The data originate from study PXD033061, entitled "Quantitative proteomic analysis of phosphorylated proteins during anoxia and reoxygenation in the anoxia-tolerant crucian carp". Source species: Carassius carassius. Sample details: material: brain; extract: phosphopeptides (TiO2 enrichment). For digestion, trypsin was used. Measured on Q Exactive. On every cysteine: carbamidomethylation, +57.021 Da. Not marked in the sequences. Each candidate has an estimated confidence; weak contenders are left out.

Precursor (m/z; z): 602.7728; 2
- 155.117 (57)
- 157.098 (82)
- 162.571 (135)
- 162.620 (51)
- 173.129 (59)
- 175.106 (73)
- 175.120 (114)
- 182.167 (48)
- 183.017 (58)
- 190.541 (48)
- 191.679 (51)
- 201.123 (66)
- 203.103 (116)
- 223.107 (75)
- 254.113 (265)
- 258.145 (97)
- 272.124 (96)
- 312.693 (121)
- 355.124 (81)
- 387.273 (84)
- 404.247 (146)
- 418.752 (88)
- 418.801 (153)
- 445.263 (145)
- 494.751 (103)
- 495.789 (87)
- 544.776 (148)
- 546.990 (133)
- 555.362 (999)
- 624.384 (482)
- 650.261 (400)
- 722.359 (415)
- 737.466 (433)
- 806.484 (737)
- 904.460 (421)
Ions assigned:
- 175.11: a(2)
- 175.12: y(1)
- 203.10: b(2)
- 272.12: b(3)-H3PO4
- 312.69: y(6)-H3PO4++
- 387.27: y(3)
- 555.36: y(5)
- 624.38: y(6)-H3PO4
- 722.36: y(6)
- 737.47: y(7)-H3PO4
- 904.46: y(8)-H3PO4
Plausible peptides: {"TTS(ph)IS(ph)PALVR": 0.95}
Formula: C45H83N13O21P2
Theoretical neutral mass: 1203.5302 Da
Precursor error: +0.7 ppm
Matched intensity: 50%
Bond coverage: 5 of 9
Observed mass: 1203.531 Da
Order taken from the database: S3-I4, P6-A7, L8-V9